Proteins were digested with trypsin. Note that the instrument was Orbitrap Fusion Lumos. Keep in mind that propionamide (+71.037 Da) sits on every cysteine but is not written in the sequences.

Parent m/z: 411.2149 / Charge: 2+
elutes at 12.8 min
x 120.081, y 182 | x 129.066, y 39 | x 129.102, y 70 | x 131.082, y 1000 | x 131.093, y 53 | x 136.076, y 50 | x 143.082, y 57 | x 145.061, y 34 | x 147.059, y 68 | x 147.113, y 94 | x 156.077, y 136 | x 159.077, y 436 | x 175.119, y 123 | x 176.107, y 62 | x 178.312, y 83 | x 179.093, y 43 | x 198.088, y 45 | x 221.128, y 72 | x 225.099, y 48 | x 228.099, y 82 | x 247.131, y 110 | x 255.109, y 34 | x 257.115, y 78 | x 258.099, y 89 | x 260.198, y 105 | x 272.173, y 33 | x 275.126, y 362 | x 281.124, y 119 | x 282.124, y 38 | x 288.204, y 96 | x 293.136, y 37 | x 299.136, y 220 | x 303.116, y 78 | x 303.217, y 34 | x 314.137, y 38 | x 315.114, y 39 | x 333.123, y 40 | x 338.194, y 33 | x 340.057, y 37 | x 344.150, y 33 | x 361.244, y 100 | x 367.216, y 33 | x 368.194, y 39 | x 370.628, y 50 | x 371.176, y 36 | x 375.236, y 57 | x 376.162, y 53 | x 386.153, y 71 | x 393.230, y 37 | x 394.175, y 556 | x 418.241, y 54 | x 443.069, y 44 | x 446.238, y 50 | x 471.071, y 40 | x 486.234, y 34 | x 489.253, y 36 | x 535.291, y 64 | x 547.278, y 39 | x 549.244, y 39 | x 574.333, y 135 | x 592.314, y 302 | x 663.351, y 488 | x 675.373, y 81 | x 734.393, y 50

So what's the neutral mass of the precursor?
820.415 Da; that is (m/z − 1.00728) times 2.

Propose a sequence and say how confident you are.
SAAGCTIK
Confidence: confident

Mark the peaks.
131.082 a2 | 663.351 y6 | 159.077 b2 | 592.314 y5 | 260.198 y2 | 361.244 y3 | 147.113 y1 | 129.102 y1-18 | 535.291 y4 | 734.393 y7 | 333.123 int GCT | 315.114 int GCT-18